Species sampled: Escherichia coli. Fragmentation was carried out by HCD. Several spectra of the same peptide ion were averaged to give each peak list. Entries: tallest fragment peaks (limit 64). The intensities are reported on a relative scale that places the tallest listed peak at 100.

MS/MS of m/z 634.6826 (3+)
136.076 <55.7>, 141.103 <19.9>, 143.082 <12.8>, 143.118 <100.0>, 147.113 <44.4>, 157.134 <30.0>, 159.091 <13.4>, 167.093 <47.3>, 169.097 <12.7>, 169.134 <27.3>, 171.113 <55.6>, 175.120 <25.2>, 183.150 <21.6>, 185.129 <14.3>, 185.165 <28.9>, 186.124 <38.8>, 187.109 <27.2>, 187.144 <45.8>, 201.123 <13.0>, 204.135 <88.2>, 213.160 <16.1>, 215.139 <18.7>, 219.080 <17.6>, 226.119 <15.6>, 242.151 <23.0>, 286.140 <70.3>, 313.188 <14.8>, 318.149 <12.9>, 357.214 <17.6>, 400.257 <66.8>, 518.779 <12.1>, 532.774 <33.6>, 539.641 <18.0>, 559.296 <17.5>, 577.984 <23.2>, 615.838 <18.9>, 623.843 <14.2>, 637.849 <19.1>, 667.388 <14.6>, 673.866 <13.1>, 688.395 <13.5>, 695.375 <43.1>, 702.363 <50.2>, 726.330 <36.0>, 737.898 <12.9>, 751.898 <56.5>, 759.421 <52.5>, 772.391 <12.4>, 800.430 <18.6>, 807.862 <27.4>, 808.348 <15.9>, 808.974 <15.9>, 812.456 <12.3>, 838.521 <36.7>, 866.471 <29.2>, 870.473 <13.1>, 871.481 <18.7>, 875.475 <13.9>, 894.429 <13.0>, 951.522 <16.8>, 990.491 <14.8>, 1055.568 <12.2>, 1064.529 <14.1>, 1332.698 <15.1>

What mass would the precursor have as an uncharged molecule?
1901.026 Da, which is the difference m/z − 1.00728 multiplied by 3.

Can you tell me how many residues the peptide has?
17 residues long.

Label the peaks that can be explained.
a2 (143.12) | y2 (204.14) | b3 (286.14) | y4 (400.26) | b13++ (751.90) | b2 (171.11) | y13++ (759.42) | b12++ (702.36) | y1 (147.11) | y12++ (695.38) | y2-H2O (186.12) | b9++ (532.77) | y15++ (866.47) | y2-NH3 (187.11) | y15+++ (577.98) | b11++ (637.85) | b14++ (800.43) | y14+++ (539.64) | int KDL (357.21) | parent++ (951.52) | b9 (1064.53)

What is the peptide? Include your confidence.
GLDVKDLEH(cam)PIEVPVGK
Reliability: 90%